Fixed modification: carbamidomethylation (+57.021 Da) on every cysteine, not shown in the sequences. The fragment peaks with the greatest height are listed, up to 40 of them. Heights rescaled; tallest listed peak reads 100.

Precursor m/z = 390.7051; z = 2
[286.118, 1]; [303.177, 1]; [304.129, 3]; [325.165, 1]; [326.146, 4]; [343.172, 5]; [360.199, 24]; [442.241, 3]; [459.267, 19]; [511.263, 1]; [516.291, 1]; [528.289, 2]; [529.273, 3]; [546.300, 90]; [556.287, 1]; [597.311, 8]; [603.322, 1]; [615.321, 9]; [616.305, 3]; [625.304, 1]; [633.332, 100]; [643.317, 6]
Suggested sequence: FSSVGQR (high)
Modifications: none
Chemical formula: C33H53N11O11
Error: +3.9 ppm
Intensity explained: 91%
Observed mass: 779.396 Da
Order not fixed by the main ion series: Q6-R7
Annotated peaks:
[286.118, 1] = none; [303.177, 1] = y2; [304.129, 3] = b3-H2O; [325.165, 1] = none; [326.146, 4] = none; [343.172, 5] = y3-NH3; [360.199, 24] = y3; [442.241, 3] = y4-NH3; [459.267, 19] = y4; [511.263, 1] = none; [516.291, 1] = none; [528.289, 2] = y5-H2O; [529.273, 3] = y5-NH3; [546.300, 90] = y5; [556.287, 1] = none; [597.311, 8] = none; [603.322, 1] = none; [615.321, 9] = y6-H2O; [616.305, 3] = y6-NH3; [625.304, 1] = none; [633.332, 100] = y6; [643.317, 6] = none

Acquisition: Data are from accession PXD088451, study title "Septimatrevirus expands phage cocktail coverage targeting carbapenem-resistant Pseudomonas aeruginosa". Septimatrevirus and Pbunavirus phages were isolated and characterized for host range against carbapenem-resistant Pseudomonas aeruginosa, cytotoxicity and cocktail stability. Proteomics was used to characterize a purified phage preparation (virion proteins); a single run is deposited. Peptides were generated by digestion with trypsin. Acquisition was done on timsTOF HT.